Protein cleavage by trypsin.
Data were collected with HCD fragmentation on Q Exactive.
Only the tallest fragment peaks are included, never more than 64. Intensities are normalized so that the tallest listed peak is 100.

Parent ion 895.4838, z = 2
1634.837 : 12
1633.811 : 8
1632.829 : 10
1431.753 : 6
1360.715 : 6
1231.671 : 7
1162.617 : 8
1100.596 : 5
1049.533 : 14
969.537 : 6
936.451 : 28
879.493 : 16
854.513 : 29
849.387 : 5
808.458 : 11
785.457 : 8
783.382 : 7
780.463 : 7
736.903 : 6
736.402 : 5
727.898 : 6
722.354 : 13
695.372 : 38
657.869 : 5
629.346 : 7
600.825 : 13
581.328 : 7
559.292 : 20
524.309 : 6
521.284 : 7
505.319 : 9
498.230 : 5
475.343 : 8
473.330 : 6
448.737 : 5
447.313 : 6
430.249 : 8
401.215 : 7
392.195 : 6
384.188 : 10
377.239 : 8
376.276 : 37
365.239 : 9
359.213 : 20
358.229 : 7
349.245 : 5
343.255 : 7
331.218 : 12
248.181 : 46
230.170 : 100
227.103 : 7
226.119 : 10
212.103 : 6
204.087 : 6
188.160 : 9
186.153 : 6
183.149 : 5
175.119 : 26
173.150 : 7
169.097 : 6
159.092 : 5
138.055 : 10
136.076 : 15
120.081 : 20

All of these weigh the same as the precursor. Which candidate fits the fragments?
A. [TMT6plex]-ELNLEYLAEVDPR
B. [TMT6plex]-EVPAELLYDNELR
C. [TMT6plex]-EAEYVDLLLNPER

Choose C, [TMT6plex]-EAEYVDLLLNPER. The b and y ion matches total 3 for A, 3 for B and 14 for C.

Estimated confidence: near certain, 99%
Annotated peaks: 136.076 imm(Y); 175.119 y1; 230.170 intact tag; 331.218 a1; 359.213 b1; 384.188 y3-NH3; 401.215 y3; 430.249 b2; 498.230 y4-NH3; 559.292 b3; 722.354 b4; 854.513 y7; 936.451 b6; 969.537 y8; 1049.533 b7; 1162.617 b8; 1231.671 y10; 1360.715 y11; 1431.753 y12